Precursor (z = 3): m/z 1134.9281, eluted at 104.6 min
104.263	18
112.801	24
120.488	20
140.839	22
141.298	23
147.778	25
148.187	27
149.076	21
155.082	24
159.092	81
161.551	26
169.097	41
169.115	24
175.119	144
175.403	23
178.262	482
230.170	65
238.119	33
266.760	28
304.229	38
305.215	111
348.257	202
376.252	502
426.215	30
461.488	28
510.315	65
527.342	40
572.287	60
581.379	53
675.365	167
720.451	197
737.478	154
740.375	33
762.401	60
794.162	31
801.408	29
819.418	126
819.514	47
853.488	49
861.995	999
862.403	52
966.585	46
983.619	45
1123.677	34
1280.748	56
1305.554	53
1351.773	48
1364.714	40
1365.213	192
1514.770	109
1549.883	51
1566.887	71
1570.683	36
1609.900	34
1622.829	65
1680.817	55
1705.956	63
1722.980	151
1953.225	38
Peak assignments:
175.119  y1+
527.342  y4+
737.478  y6+
983.619  y8+
1722.980  y15+
861.995  y15++
1364.714  y26++
376.252  b1+
675.365  b4+
762.401  b5+
819.418  b6+
1680.817  b15+
510.315  y4-NH3+
720.451  y6-NH3+
819.514  y7-NH3+
966.585  y8-NH3+
1280.748  y11-NH3+
1705.956  y15-NH3+
853.488  y15-NH3++
801.408  b6-H2O+
348.257  a1+
155.082  internal-GP
169.097  internal-PA
426.215  internal-PAWA
159.092  W immonium
305.215  tag ion
Interpretation: [TMTpro]-APSDSGPGTSFLGSDPAWASNLFVPLPVRR, 90%
Modified residues: a TMTpro tag on the N-terminus
Formula: C148[13C]7H237N39[15N]2O45
Theoretical neutral mass: 3401.7693 Da
Intensity explained: 65%
Bonds covered: 9 of 29
Protein match: Phytanoyl-CoA dioxygenase domain-containing protein 1 (Phyhd1, Q9DB26)
Neutral mass: 3401.762 Da
Order taken from the database: P2-D4, P7-D15, P16-L22, F23-V24, P25-L26, P27-R29

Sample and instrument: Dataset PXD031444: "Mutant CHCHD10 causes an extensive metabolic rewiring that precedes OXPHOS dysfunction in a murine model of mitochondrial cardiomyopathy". The sample analysed here came from Mus musculus. Sample details: material: heart. Cleaved with trypsin. Acquisition details: instrument Orbitrap Fusion Lumos, fragmentation HCD.